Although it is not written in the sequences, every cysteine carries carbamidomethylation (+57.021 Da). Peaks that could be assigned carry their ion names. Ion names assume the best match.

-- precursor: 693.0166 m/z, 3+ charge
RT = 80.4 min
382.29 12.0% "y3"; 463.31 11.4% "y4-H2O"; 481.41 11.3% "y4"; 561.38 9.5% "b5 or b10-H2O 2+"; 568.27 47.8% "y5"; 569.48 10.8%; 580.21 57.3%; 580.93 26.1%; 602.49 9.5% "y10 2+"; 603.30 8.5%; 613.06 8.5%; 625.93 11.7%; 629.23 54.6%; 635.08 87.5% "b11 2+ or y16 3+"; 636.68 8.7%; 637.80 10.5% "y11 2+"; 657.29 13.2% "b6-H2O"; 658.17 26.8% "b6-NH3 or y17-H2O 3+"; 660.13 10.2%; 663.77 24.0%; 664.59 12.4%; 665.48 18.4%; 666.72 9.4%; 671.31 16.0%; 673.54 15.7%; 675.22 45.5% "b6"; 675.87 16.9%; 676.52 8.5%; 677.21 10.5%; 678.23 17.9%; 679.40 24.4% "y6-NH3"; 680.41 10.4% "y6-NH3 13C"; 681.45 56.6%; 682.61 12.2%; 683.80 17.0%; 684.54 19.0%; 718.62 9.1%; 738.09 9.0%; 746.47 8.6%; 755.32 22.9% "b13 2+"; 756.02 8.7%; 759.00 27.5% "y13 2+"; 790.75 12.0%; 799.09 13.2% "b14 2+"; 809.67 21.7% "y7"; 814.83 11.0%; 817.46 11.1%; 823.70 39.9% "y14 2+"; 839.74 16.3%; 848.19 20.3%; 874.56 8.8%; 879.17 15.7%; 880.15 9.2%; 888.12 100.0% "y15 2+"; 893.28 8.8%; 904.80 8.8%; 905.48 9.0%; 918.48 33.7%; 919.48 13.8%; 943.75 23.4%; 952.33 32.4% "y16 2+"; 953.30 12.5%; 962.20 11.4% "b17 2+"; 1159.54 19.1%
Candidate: SSQEENQAK(+8)EELQSVLNK(+8)
Confidence in the match: 0.99
Modified residues: a heavy SILAC label on K9 and a heavy SILAC label on K18 | Elemental formula: C72[13C]12H141N21[15N]4O35 | Calculated mass: 2076.0306 Da | Mass error: -1.3 ppm | Bonds covered: 12 of 17 | From protein: Cell division protein DivIB (ftsQ, A0A0H3KCB3) | Protein positions: 414-431 | Species: Staphylococcus aureus | Measured neutral mass: 2076.028 Da | Order not fixed by the main ion series: K9-E11, L12-Q13, L16-N17

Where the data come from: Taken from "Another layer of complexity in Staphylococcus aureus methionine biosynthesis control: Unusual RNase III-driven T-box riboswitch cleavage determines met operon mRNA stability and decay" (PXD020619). The specimen is from Staphylococcus aureus subsp. aureus str. Newman. Protein cleavage by trypsin. Note that fragmentation was by CID. The fragment scans are low resolution (about ±0.5 m/z).